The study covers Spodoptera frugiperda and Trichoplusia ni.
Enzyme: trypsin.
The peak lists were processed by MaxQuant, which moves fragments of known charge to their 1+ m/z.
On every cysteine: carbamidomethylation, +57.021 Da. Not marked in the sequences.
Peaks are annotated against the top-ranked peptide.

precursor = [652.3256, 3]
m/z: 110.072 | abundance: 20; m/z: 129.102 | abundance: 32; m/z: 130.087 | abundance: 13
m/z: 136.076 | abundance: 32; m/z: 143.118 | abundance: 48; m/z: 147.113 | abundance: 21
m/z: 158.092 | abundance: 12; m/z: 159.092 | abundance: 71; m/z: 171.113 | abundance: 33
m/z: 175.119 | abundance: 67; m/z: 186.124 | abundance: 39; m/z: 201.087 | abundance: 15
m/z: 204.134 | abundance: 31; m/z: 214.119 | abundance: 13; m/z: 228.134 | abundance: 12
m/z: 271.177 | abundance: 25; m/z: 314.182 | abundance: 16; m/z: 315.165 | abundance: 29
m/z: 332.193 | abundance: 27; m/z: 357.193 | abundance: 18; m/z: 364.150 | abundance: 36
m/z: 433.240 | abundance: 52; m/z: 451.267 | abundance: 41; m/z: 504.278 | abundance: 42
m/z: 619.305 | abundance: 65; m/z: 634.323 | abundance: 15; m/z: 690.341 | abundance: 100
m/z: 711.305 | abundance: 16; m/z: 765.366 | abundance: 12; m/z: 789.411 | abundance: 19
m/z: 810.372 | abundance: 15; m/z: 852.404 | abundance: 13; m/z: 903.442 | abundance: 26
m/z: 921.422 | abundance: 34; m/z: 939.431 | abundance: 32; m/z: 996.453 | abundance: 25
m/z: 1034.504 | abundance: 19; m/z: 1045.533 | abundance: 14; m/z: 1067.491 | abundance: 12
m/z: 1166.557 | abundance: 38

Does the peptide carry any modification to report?
No, nothing to report.

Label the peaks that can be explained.
y1 +K 147.113; y2 +G 204.134; y3 +Q 332.193; y4 +T 433.240; y5 +A 504.278; y6 +D 619.305; y7 +A 690.341; y8 +V 789.411; b2 +VA 171.113; b3 +W 357.193; b7 765.366; b8 +S 852.404; b9 +S 939.431; b11 +IN 1166.557; y1-H2O 129.102; y1-NH3 130.087; y2-H2O 186.124; y3-H2O 314.182; y3-NH3 315.165; b9-H2O 921.422; b10-H2O 1034.504; a2 143.118; internal NV 214.119; internal IN 228.134; Imm-H 110.072; Imm-W 159.092

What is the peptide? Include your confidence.
VAWVGHDSSINVADATQGK (0.99)

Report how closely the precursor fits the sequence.
The calculated m/z comes out at 652.3254, for an error of +0.3 ppm.

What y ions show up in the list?
y1, y2, y3, y4, y5, y6, y7 and y8.